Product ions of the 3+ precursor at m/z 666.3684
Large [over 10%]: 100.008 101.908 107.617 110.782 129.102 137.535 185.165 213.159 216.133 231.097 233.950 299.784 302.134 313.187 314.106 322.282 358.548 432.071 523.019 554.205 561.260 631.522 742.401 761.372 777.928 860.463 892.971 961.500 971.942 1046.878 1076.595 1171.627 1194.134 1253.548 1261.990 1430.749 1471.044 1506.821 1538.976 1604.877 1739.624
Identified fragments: {"561.260": "y4", "761.372": "y6", "860.463": "y7", "961.500": "y8", "1171.627": "y10", "742.401": "y13²⁺", "777.928": "y14²⁺", "892.971": "y16²⁺", "213.159": "b2", "185.165": "a2", "216.133": "SK internal", "231.097": "TE internal", "302.134": "TEA internal", "313.187": "PSK internal"}
Interpretation: LVTEAPSKPITVTVEEQR
How sure: probable
Modified residues: none
Molecular formula: C87H149N23O30
Share of listed intensity explained: 60%
Protein match: Basement membrane-specific heparan sulfate proteoglycan core protein (HSPG2, P98160)
Protein positions: 1762-1779
Taxon: Homo sapiens
Neutral mass: 1996.083 Da
Residues whose order the peaks leave open: L1-V2, T3-E4, P6-K8, P9-I10, T13-V14, E15-R18

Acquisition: The sample under study is from Homo sapiens. These are HCD spectra.